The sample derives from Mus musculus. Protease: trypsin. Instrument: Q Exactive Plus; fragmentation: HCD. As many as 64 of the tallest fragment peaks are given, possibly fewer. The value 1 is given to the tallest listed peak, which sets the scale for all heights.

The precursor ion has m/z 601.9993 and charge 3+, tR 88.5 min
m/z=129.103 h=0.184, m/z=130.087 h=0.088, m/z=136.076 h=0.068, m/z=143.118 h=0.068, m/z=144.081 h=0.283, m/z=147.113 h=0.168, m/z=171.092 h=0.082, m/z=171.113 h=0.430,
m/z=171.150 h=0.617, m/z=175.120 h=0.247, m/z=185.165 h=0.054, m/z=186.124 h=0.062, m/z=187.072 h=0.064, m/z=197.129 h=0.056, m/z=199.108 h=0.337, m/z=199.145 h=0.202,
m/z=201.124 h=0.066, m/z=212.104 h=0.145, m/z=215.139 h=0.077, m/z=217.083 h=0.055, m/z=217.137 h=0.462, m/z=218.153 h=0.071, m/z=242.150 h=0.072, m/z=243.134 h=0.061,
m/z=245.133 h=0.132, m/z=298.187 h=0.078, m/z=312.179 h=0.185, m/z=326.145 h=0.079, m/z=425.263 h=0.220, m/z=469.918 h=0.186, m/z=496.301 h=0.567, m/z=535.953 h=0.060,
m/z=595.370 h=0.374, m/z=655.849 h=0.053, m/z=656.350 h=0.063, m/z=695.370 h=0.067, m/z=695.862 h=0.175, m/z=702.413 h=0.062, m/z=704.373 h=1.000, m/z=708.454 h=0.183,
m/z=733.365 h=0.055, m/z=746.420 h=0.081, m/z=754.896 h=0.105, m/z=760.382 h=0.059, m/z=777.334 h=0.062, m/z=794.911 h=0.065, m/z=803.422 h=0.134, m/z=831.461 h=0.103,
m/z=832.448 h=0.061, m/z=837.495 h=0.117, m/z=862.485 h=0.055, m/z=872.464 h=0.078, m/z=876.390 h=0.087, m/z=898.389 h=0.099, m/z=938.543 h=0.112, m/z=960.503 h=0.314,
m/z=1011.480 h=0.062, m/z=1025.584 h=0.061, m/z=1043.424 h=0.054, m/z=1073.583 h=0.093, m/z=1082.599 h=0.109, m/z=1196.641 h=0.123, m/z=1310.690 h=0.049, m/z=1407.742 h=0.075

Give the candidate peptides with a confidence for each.
VVPTPNNGSTELVALHR
ID confidence: 99%

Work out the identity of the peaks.
int VA-CO = 143.118, int VA = 171.113, a2 = 171.150, y1 = 175.120, int VP = 197.129, int PT = 199.108, b2 = 199.145, int PN = 212.104, int EL-CO = 215.139, int EL = 243.134, y5 2+ = 298.187, y2 = 312.179, int PNN = 326.145, y3 = 425.263, y4 = 496.301, y15 3+ = 535.953, y5 = 595.370, y12 2+ = 655.849, y12 2+ 13C = 656.350, y13-H2O 2+ = 695.370, y13-NH3 2+ = 695.862, y13 2+ = 704.373, y6 = 708.454, y14 2+ = 754.896, y15-NH3 2+ = 794.911, y15 2+ = 803.422, y7 = 837.495, y8 = 938.543, y9 = 1025.584, y10 = 1082.599, y11 = 1196.641, y12 = 1310.690, y13 = 1407.742